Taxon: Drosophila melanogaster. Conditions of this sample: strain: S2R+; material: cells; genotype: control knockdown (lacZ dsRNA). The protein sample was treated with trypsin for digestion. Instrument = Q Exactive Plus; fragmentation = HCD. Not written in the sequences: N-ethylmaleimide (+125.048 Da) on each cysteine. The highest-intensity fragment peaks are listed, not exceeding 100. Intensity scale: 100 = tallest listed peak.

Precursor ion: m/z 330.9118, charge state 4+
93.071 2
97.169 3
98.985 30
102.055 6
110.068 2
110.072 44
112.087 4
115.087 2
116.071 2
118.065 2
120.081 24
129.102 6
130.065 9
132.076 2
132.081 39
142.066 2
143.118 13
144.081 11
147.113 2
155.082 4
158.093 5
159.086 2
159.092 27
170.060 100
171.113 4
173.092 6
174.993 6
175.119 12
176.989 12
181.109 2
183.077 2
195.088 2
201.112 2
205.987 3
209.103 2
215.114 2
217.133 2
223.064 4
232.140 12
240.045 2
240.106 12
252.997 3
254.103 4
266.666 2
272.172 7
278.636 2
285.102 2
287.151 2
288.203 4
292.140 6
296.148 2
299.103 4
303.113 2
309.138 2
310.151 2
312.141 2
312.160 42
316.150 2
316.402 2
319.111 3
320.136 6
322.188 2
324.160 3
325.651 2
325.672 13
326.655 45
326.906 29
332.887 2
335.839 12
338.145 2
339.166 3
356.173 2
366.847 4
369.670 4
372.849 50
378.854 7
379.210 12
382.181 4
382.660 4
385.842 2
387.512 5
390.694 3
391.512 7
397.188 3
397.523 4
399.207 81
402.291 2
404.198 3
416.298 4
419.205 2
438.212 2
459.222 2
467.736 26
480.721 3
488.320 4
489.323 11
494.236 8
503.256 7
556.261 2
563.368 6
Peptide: WEAHFRDFGR (confidence 99%)
Modifications: none | Elemental formula: C61H81N19O15 | Matched intensity: 48% | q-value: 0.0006 | From protein: GH16847p (Tbc1d8-9, Q9VP46) | Neutral mass: 1319.618 Da | Residues the ladder does not order: none
Peak labels:
imm. E	102.06
imm. H	110.07
imm. R-NH3	112.09
imm. F	120.08
y1-NH3	158.09
imm. W	159.09
y1	175.12
AH-CO internal	181.11
AH internal	209.10
y2-NH3	215.11
y2	232.14
y7+++	312.16
EAH-H2O internal	320.14
y5++	325.67
precursor-NH3++++	326.66
precursor-NH3++++ isotope	326.91
y8+++	335.84
EAH internal	338.15
AHF internal	356.17
y9+++	378.85
y3	379.21
y6-NH3++	390.69
y6++	399.21
FRD internal	419.21
y7-NH3++	459.22
y7++	467.74
y4	494.24
y8++	503.26
HFRD internal	556.26